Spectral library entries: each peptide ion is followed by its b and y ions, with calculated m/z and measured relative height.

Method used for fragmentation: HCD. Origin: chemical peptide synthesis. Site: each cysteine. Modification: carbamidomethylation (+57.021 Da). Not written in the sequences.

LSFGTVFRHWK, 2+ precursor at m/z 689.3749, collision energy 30
147.1128	34	y1
201.1234	30	b2
333.1921	41	y2
470.2510	20	y3
487.2720	13	y7++
515.7827	16	y8++
523.2825	16	b9++
589.3169	100	y9++
616.3222	36	b10++
626.3521	16	y4
632.8329	66	y10++
773.4205	47	y5
872.4890	30	y6
908.4988	16	b8
973.5366	23	y7
1030.5581	52	y8
1177.6265	39	y9
1264.6586	13	y10

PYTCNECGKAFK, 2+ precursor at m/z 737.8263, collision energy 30
147.1128	15	y1
261.1234	45	b2
294.1812	24	y2
362.1711	29	b3
365.2183	9	y3
550.3348	13	y5
557.2444	12	y9++
607.7682	47	y10++
689.2999	35	y11++
710.3654	15	y6
839.4080	9	y7
953.4509	41	y8
1113.4816	46	y9
1214.5293	100	y10
1377.5925	25	y11

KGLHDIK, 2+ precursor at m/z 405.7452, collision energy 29
147.1128	73	y1
186.1237	2	b2
218.6370	1	b4++
260.1969	100	y2
276.1505	8	b5++
299.2078	5	b3
313.1870	1	y5++
332.6925	2	b6++
341.6978	2	y6++
375.2238	9	y3
436.2667	10	b4
512.2827	14	y4
551.2936	80	b5
625.3668	7	y5
664.3777	18	b6
682.3882	53	y6

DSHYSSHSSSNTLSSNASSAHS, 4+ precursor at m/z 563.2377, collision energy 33
106.0499	48	y1
203.0663	10	b2
243.1088	67	y2
314.1459	15	y3
340.1252	26	b3
401.1779	28	y4
407.6594	8	b7++
430.8376	5	b12+++
451.1754	6	b8++
488.2100	81	y5
494.6914	13	b9++
497.5429	11	b14+++
503.1885	12	b4
538.2074	19	b10++
559.2471	60	y6
595.2289	100	b11++
645.7527	83	b12++
673.2900	28	y7
702.2947	11	b13++
760.3220	31	y8
847.3541	49	y9